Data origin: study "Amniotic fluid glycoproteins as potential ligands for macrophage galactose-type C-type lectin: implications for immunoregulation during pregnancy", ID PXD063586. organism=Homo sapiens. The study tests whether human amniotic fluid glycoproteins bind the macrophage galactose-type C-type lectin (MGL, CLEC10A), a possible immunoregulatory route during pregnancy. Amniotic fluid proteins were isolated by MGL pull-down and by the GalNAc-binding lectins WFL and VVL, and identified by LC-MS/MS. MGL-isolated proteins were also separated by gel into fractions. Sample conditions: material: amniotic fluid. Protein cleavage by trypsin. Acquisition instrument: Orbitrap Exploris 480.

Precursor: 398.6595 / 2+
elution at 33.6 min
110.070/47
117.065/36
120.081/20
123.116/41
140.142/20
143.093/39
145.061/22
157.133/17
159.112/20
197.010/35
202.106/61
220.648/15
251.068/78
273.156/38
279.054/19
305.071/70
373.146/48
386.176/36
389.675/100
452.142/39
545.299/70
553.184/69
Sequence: GSVTFHC[Methylthio]
ID confidence: 0.95
Precursor error: +0.1 ppm
Share of listed intensity explained: 32%
Backbone bonds with an ion: 4 of 6
Source protein: Polymeric immunoglobulin receptor (PIGR, P01833)
Protein positions: 251-257
Measured neutral mass: 795.304 Da
Cleavage: one end was not made by the enzyme
Order taken from the database: G1-S2, H6-C7
Matched peaks: 110.070 is H immonium, 117.065 is a2+, 120.081 is F immonium, 145.061 is b2+, 305.071 is y2+, 452.142 is y3+, 553.184 is y4+